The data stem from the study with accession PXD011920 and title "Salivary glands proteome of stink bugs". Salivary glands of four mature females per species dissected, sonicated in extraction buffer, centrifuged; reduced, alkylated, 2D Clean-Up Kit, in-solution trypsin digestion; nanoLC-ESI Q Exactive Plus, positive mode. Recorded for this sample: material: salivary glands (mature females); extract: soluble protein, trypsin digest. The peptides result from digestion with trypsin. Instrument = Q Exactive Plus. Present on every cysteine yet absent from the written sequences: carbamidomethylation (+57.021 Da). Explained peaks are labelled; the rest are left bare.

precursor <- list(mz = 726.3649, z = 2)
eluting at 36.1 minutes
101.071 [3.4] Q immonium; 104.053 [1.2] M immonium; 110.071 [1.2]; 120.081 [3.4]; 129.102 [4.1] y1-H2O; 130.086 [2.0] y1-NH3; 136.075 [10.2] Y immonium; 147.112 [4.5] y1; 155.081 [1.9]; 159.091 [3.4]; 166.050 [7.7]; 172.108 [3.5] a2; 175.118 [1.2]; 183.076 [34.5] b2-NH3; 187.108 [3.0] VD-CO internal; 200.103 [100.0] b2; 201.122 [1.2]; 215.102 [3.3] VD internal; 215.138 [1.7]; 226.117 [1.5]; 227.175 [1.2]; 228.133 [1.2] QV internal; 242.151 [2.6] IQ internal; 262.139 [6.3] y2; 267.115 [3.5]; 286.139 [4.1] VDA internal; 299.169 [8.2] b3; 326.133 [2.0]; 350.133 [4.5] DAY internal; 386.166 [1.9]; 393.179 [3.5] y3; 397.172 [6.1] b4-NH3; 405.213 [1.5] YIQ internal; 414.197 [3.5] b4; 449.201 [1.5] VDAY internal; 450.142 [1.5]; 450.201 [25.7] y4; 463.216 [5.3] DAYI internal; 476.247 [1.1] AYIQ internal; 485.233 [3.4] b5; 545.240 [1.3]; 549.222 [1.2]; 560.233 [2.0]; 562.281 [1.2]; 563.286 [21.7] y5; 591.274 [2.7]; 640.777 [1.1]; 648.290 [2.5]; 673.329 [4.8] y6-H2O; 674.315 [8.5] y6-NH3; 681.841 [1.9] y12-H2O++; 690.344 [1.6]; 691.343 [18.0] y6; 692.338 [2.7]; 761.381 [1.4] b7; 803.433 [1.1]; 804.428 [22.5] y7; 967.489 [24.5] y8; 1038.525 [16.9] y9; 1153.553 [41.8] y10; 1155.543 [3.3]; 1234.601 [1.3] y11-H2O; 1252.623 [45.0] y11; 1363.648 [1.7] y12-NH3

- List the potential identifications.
  AQVDAYIQIGMDK
ID confidence: secure

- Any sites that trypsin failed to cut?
  Missed sites: 0.

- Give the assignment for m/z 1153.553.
  The ion y10 accounts for m/z 1153.553: the last 10 residues (DAYIQIGMDK), charge 1+.